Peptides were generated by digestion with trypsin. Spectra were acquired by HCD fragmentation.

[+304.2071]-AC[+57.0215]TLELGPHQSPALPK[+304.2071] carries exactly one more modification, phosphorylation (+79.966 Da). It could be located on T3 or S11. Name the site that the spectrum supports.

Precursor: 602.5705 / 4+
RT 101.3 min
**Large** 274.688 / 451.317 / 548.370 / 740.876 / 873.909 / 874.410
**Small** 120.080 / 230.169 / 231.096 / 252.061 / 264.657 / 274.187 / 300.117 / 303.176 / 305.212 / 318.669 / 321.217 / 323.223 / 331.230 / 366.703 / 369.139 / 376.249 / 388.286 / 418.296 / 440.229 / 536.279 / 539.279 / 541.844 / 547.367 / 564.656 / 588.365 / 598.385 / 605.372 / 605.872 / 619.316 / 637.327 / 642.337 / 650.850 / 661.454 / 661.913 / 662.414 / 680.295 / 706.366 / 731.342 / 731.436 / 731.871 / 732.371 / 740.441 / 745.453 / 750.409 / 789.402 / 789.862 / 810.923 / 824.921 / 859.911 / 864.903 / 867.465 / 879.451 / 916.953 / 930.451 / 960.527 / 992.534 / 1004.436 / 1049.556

The modification is placed on S11, which gives [+304.2071]-AC[+57.0215]TLELGPHQS[+79.9663]PALPK[+304.2071]. A fit to b3 at 637.327, b10^2 at 706.366 and b5 at 879.451 is obtained with S11 and not with T3.

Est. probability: 0.99
Peak annotations:
274.688	y2^2
305.212	cleaved tag
331.230	y3^2
376.249	b1
451.317	y1
536.279	b2
548.370	y2
619.316	b3-H2O
637.327	b3
642.337	b9^2
661.454	y3
706.366	b10^2
740.876	b11-H3PO4^2
750.409	b4
789.402	b12-H3PO4^2
789.862	b11^2
824.921	b13-H3PO4^2
864.903	b13-H2O^2
873.909	b13^2
874.410	b13^2 M+1
879.451	b5
930.451	b14^2
992.534	b6
1049.556	b7